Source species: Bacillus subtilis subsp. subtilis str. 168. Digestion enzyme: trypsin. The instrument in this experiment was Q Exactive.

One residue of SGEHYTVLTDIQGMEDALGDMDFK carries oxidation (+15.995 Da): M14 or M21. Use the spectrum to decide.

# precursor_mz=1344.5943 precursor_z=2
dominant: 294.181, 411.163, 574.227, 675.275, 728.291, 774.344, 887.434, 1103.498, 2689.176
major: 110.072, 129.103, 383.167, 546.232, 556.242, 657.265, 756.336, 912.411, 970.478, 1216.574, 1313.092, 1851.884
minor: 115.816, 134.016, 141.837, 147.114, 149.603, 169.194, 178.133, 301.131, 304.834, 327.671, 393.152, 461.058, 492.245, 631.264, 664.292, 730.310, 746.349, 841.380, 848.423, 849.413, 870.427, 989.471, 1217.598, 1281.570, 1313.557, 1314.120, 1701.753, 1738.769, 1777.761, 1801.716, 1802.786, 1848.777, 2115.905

Checked against y(4) at 556.242, y(7) at 841.380 and y(8) at 912.411: M21 fits, no fit for M14. The modification is located at M21, i.e. SGEHYTVLTDIQGMEDALGDM(+15.99)DFK.

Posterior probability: 0.99
Fragment annotation: 110.072 = immonium H; 129.103 = y(1)-H2O; 147.114 = y(1); 294.181 = y(2); 301.131 = int HY; 383.167 = a(4); 393.152 = b(4)-H2O; 411.163 = b(4); 492.245 = y(4)-CH4SO; 546.232 = a(5); 556.242 = y(4); 574.227 = b(5); 657.265 = b(6)-H2O; 664.292 = y(6)-CH4SO; 675.275 = b(6); 728.291 = y(6); 746.349 = a(7); 756.336 = b(7)-H2O; 774.344 = b(7); 841.380 = y(7); 887.434 = b(8); 912.411 = y(8); 970.478 = b(9)-H2O; 1103.498 = b(10); 1216.574 = b(11); 2115.905 = b(20)-NH3